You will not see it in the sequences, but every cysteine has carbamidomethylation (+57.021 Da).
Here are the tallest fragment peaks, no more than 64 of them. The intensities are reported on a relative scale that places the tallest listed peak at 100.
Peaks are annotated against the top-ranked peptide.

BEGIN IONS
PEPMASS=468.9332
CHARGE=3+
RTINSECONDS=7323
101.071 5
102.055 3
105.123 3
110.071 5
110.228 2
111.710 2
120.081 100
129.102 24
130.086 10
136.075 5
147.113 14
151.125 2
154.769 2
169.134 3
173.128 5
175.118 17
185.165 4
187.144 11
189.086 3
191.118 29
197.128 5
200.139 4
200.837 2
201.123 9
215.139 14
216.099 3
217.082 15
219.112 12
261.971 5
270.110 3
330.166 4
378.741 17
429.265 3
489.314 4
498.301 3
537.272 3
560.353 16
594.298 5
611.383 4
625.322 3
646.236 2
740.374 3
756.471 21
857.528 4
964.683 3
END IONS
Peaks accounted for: 175.118 y1, 489.314 y4, 560.353 y5, 756.471 y7, 378.741 y7²⁺, 857.528 y8, 429.265 y8²⁺, 219.112 b2, 191.118 a2, 169.134 int PV-CO, 187.144 int IT-CO, 189.086 int SE-CO, 197.128 int PV, 215.139 int IT, 217.082 int SE, 330.166 int SEI, 102.055 imm E, 120.081 imm F
Top candidate: FASEITPVAVSKR [99%]
Elemental formula: C63H105N17O19 | Calculated monoisotopic mass: 1403.7773 Da | Matched intensity: 68% | From protein: acetyl-CoA C-acetyltransferase (TRIADDRAFT_60963, B3S9M7)

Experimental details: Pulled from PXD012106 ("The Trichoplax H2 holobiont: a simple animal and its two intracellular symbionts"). Organism(s): Trichoplax sp. H2. Conditions of this sample: material: whole animals. Proteins were digested with trypsin. Instrument: Q Exactive, HCD.